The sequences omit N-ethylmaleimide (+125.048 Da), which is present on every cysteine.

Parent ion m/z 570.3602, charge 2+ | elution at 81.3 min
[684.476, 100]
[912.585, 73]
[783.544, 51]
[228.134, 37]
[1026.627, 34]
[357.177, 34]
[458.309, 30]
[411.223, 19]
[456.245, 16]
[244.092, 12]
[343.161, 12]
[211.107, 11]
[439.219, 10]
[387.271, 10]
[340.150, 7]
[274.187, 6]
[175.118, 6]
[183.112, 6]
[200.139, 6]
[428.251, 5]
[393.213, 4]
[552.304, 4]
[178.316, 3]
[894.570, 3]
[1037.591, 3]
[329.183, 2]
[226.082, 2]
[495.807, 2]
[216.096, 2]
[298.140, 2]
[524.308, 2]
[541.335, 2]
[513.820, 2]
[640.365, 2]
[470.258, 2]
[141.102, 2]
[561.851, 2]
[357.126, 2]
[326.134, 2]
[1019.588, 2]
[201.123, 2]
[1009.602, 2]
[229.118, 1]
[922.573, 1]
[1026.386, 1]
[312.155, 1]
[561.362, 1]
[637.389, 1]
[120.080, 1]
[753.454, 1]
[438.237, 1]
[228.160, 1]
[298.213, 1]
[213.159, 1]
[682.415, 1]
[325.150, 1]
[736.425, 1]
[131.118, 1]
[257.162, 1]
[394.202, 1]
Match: INEVLLALVR
Certainty: 0.99
Modifications: none | Molecular formula: C52H94N14O14 | Calculated mass: 1138.7074 Da | Precursor mass error: -1.4 ppm | Explained intensity: 88% | Measured neutral mass: 1138.706 Da
Fragment ions: y1 (175.118); a2 (200.139); internal-EV-CO (201.123); b2-NH3 (211.107); internal-VL (213.159); internal-NE-CO (216.096); internal-NE-H2O (226.082); b2 (228.134); internal-EV (229.118); internal-NE (244.092); y2-NH3 (257.162); y2 (274.187); internal-LLA (298.213); internal-NEV-H2O (325.150); a3 (329.183); b3-NH3 (340.150); internal-NEV (343.161); b3 (357.177); y3 (387.271); a4 (428.251); b4-H2O (438.237); b4-NH3 (439.219); b4 (456.245); y4 (458.309); y9²⁺ (513.820); b5-NH3 (552.304); precursor-NH3²⁺ (561.851); b6 (682.415); y6 (684.476); b7-NH3 (736.425); b7 (753.454); y7 (783.544); y8-H2O (894.570); y8 (912.585); y9-NH3 (1009.602); y9 (1026.627)

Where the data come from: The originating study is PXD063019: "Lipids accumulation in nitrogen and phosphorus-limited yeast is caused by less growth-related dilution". Species in the dataset: Yarrowia lipolytica and Rhodotorula toruloides. Sample details: strain: IFO0880; material: cells; method: label-free data-dependent acquisition, Orbitrap Fusion Lumos. Cleavage enzyme: trypsin. The method of fragmentation was HCD.